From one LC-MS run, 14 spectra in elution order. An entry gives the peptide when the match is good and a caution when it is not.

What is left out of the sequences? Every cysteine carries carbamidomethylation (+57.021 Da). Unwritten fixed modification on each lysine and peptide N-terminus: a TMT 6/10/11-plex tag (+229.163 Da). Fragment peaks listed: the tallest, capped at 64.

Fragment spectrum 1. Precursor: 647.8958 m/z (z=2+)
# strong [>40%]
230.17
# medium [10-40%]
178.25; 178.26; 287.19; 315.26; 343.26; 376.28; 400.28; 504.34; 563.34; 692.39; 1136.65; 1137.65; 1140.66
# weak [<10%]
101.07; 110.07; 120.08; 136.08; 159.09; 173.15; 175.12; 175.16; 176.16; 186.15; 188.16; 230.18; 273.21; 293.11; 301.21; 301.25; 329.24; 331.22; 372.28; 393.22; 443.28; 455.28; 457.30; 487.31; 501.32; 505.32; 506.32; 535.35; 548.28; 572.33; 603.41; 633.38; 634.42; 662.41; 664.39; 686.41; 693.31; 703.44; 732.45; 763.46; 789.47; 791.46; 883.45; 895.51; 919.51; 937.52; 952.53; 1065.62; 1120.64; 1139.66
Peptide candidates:
* GLYEVQK: 85%
Modified residues: only the fixed ones
Neutral mass: 1293.777 Da
Peak labels:
| m/z | ion |
|---|---|
| 101.07 | imm(Q) |
| 136.08 | imm(Y) |
| 230.17 | tag ion |
| 287.19 | b1 |
| 372.28 | a2 |
| 376.28 | y1 |
| 400.28 | b2 |
| 487.31 | y2-NH3 |
| 504.34 | y2 |
| 535.35 | a3 |
| 563.34 | b3 |
| 603.41 | y3 |
| 664.39 | a4 |
| 692.39 | b4 |
| 732.45 | y4 |
| 763.46 | a5 |
| 791.46 | b5 |
| 895.51 | y5 |
| 919.51 | b6 |

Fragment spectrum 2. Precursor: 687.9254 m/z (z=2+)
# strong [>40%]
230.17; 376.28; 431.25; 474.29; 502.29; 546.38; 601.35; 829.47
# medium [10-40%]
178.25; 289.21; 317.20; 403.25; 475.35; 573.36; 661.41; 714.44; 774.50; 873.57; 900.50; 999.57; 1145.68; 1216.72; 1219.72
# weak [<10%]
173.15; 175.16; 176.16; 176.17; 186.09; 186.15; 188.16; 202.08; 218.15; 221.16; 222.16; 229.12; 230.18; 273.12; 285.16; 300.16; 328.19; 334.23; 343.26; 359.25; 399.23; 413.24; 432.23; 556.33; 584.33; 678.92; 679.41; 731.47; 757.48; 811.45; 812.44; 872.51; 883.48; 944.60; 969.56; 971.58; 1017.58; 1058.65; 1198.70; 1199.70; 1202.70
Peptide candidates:
* SVVENAAVK: 20%
* VSVENAAVK: 15%
Neutral mass: 1373.836 Da
Peak labels (best match):
| m/z | ion |
|---|---|
| 230.17 | tag ion |
| 289.21 | a1 |
| 317.20 | b1 |
| 328.19 | internal VVE |
| 359.25 | y1-NH3 |
| 376.28 | y1 |
| 475.35 | y2 |
| 546.38 | y3 |
| 678.92 | precursor-H2O^2 |
| 679.41 | precursor-NH3^2 |
| 714.44 | y5-NH3 |
| 731.47 | y5 |
| 811.45 | b6-H2O |
| 812.44 | b6-NH3 |
| 829.47 | b6 |
| 872.51 | a7 |
| 883.48 | b7-NH3 |
| 900.50 | b7 |
| 971.58 | a8 |
| 999.57 | b8 |
| 1058.65 | y8 |

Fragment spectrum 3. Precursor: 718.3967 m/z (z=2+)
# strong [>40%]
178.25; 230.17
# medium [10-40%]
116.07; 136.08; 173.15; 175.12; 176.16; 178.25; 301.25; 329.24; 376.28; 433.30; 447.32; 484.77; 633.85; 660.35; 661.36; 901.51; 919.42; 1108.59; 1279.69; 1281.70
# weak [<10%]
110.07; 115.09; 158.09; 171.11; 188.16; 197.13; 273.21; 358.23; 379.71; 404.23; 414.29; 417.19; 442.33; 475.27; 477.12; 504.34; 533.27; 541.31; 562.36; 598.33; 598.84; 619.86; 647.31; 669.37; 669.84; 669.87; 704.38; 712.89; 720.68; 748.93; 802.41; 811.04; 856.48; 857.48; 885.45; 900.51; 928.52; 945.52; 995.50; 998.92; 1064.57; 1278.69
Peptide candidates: unassigned
Neutral mass: 1434.779 Da

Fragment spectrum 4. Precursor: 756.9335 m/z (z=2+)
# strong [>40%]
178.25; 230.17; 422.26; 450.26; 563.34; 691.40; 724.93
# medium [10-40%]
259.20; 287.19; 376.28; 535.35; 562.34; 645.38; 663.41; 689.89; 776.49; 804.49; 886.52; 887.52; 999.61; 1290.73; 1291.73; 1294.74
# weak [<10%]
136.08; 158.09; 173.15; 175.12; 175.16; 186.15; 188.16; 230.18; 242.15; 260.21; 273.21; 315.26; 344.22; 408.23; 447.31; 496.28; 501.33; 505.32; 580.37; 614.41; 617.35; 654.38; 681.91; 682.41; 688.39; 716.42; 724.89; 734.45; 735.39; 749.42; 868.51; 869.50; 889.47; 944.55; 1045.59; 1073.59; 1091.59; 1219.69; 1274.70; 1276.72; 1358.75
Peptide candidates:
* GYLQLM(+15.99)GEK: 95%
Modified residues: oxidation on M6
Neutral mass: 1511.852 Da
Peak labels:
| m/z | ion |
|---|---|
| 136.08 | imm(Y) |
| 230.17 | tag ion |
| 259.20 | a1 |
| 287.19 | b1 |
| 376.28 | y1 |
| 422.26 | a2 |
| 450.26 | b2 |
| 505.32 | y2 |
| 535.35 | a3 |
| 562.34 | y3 |
| 563.34 | b3 |
| 645.38 | y4-CH4SO |
| 663.41 | a4 |
| 691.40 | b4 |
| 724.93 | precursor-CH4SO^2 |
| 776.49 | a5 |
| 804.49 | b5 |
| 886.52 | y6-CH4SO |
| 887.52 | b6-CH4SO |
| 944.55 | b7-CH4SO |
| 999.61 | y7-CH4SO |
| 1045.59 | y7-H2O |
| 1073.59 | b8-CH4SO |

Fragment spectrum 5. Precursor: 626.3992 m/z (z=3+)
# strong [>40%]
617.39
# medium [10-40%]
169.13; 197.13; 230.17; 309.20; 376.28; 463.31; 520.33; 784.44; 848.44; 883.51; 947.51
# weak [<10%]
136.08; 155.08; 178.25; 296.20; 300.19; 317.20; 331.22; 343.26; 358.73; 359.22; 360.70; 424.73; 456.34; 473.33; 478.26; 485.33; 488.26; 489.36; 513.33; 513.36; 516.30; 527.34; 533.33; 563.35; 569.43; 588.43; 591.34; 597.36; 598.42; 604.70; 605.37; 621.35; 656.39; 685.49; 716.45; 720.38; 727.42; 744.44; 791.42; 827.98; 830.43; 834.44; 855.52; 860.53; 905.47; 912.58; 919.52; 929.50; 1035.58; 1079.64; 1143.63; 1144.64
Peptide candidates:
* EEAYLKPVLK: 80%
Neutral mass: 1876.176 Da
Peak labels:
| m/z | ion |
|---|---|
| 136.08 | imm(Y) |
| 230.17 | tag ion |
| 331.22 | a1 |
| 359.22 | b1 |
| 376.28 | y1 |
| 488.26 | b2 |
| 489.36 | y2 |
| 513.36 | y5-NH3^2 |
| 588.43 | y3 |
| 685.49 | y4 |

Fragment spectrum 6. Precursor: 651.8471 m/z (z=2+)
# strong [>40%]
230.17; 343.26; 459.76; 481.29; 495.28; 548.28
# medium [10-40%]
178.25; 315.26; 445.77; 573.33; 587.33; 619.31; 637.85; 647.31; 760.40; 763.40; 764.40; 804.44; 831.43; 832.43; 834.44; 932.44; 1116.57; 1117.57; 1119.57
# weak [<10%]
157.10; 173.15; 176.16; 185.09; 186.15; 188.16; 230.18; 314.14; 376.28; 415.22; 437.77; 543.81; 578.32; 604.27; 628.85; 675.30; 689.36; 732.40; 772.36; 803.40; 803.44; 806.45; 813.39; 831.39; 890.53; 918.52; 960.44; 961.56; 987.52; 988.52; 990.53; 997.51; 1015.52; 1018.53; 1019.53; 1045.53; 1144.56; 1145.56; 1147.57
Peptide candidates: none found
Neutral mass: 1301.680 Da

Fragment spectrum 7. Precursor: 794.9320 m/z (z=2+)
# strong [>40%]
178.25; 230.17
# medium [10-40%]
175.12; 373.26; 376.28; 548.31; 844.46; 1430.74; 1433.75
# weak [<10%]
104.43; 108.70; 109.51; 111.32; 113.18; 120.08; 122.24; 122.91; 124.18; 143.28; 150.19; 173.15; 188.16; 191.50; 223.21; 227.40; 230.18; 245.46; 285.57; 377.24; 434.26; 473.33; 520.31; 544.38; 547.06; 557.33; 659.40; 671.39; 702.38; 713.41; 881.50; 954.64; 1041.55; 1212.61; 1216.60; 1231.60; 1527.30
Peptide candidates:
* FGNPGAAWADVVR: 80%
Neutral mass: 1587.849 Da
Peak labels:
| m/z | ion |
|---|---|
| 120.08 | imm(F) |
| 175.12 | y1 |
| 230.17 | tag ion |
| 373.26 | y3 |
| 377.24 | b1 |
| 434.26 | b2 |
| 520.31 | a3 |
| 548.31 | b3 |
| 702.38 | b5 |
| 844.46 | b7 |
| 1041.55 | y10 |
| 1212.61 | y12 |
| 1216.60 | b10 |

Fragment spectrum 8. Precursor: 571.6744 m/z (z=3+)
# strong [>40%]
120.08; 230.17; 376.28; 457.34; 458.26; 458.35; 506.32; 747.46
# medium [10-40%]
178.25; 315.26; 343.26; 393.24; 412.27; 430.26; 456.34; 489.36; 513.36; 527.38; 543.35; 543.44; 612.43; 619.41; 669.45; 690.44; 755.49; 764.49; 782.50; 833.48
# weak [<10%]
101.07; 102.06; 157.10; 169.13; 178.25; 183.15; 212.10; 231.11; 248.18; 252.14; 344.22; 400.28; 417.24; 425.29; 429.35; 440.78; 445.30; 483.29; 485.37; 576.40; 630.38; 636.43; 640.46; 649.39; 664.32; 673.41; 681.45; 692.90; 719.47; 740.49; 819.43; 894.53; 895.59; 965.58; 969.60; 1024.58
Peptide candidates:
* YLLQFENSIK: 99%
Modified residues: only the fixed ones
Neutral mass: 1712.001 Da
Peak labels:
| m/z | ion |
|---|---|
| 101.07 | imm(Q) |
| 102.06 | imm(E) |
| 120.08 | imm(F) |
| 230.17 | tag ion |
| 376.28 | y1 |
| 393.24 | b1 |
| 489.36 | y2 |
| 506.32 | b2 |
| 576.40 | y3 |
| 619.41 | b3 |
| 673.41 | y4-NH3 |
| 690.44 | y4 |
| 719.47 | a4 |
| 747.46 | b4 |
| 894.53 | b5 |

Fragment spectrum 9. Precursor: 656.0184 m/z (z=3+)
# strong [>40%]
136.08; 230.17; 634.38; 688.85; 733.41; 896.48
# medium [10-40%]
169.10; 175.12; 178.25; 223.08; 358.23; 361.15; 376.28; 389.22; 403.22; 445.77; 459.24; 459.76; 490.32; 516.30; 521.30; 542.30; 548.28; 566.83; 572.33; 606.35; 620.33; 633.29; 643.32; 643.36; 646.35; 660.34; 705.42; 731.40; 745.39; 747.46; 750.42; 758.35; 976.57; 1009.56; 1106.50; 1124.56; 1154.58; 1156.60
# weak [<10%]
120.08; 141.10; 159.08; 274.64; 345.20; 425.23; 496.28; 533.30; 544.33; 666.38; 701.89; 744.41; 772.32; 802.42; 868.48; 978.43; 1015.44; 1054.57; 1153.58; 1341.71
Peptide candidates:
* QYLILGAGYDSFAYR: 95%
Modified residues: only the fixed ones
Neutral mass: 1965.033 Da
Peak labels:
| m/z | ion |
|---|---|
| 120.08 | imm(F) |
| 136.08 | imm(Y) |
| 175.12 | y1 |
| 230.17 | tag ion |
| 358.23 | b1 |
| 521.30 | b2 |
| 634.38 | b3 |
| 643.32 | y5 |
| 747.46 | b4 |
| 758.35 | y6 |
| 978.43 | y8 |
| 1106.50 | y10 |

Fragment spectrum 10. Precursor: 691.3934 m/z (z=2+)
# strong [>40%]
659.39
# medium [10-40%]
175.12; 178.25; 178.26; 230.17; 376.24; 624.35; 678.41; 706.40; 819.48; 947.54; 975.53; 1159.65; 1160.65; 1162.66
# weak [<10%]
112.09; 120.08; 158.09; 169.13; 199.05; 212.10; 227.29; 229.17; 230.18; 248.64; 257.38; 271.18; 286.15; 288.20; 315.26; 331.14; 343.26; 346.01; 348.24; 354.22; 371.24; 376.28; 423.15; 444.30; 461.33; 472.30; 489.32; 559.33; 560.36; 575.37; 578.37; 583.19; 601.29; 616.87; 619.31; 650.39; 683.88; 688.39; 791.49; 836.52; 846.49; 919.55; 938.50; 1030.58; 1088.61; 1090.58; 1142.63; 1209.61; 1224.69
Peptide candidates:
* LESFLQM(+15.99)LR: 98%
Modified residues: oxidation on M7
Neutral mass: 1380.772 Da
Peak labels:
| m/z | ion |
|---|---|
| 112.09 | imm(R-NH3) |
| 120.08 | imm(F) |
| 158.09 | y1-NH3 |
| 175.12 | y1 |
| 230.17 | tag ion |
| 271.18 | y2-NH3 |
| 288.20 | y2 |
| 315.26 | a1 |
| 343.26 | b1 |
| 371.24 | y3-CH4SO |
| 444.30 | a2 |
| 472.30 | b2 |
| 559.33 | b3 |
| 659.39 | precursor-CH4SO^2 |
| 678.41 | a4 |
| 688.39 | b4-H2O |
| 706.40 | b4 |
| 791.49 | a5 |
| 819.48 | b5 |
| 846.49 | y7-CH4SO |
| 919.55 | a6 |
| 947.54 | b6 |
| 975.53 | y8-CH4SO |
| 1030.58 | b7-CH4SO |

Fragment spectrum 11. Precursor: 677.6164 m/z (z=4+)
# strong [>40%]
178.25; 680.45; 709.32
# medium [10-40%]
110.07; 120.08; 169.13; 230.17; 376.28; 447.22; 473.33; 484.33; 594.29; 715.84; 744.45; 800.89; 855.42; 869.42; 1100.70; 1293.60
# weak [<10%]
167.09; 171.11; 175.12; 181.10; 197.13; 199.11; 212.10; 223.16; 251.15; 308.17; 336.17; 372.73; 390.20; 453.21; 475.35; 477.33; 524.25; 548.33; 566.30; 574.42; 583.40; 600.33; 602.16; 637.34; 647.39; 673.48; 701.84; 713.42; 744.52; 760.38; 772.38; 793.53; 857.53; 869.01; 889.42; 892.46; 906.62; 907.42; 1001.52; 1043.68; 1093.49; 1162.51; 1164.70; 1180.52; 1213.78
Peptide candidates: none found
Neutral mass: 2706.436 Da

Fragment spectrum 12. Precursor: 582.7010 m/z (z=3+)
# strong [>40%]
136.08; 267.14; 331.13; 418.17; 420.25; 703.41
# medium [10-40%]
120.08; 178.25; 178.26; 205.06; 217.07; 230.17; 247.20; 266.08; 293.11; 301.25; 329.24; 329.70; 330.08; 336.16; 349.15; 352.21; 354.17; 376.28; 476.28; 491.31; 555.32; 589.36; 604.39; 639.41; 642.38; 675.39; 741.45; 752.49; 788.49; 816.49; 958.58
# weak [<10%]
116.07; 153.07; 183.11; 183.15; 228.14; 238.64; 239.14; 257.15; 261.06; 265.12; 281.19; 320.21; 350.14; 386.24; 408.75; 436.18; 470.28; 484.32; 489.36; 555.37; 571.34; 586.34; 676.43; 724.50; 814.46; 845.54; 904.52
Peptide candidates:
* SVTSALIGIAIDK: 90%
Modified residues: only the fixed ones
Neutral mass: 1745.081 Da
Peak labels:
| m/z | ion |
|---|---|
| 230.17 | tag ion |
| 376.28 | y1 |
| 491.31 | y2 |
| 586.34 | b4-H2O |
| 604.39 | y3 |
| 675.39 | b5 |
| 845.54 | y6 |
| 958.58 | b8 |

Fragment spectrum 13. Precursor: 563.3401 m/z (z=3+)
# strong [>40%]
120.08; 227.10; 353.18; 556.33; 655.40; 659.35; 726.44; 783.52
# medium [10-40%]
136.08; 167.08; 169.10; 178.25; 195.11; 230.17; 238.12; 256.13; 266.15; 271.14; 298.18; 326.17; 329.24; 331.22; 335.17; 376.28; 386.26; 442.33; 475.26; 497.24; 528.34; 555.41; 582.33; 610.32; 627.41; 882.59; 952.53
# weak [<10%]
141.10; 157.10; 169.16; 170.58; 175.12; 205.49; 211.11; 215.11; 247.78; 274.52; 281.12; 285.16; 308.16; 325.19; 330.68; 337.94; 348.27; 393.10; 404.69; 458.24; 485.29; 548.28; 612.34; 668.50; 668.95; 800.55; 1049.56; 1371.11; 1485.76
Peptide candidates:
* VILIDVFPSATAGR: 95%
Modified residues: only the fixed ones
Neutral mass: 1686.998 Da
Peak labels:
| m/z | ion |
|---|---|
| 120.08 | imm(F) |
| 175.12 | y1 |
| 215.11 | y2-NH3 |
| 230.17 | tag ion |
| 238.12 | internal PSA-H2O |
| 256.13 | internal PSA |
| 329.24 | b1 |
| 442.33 | b2 |
| 458.24 | y5-NH3 |
| 475.26 | y5 |
| 555.41 | b3 |
| 659.35 | y7 |
| 668.50 | b4 |
| 783.52 | b5 |
| 882.59 | b6 |

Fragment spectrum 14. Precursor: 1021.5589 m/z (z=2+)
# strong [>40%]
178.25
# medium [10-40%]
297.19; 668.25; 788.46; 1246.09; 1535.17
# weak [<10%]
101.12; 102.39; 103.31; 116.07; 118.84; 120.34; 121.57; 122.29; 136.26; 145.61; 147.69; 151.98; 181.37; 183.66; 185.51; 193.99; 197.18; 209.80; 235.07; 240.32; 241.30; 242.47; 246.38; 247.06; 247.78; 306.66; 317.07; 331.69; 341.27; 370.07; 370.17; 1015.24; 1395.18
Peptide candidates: no confident match
Neutral mass: 2041.103 Da

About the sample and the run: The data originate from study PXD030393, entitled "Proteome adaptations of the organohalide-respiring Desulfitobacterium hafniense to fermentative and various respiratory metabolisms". Species: Desulfitobacterium hafniense DCB-2. The protease here was trypsin. Instrument used: Orbitrap Fusion Lumos. Fragmentation used: HCD.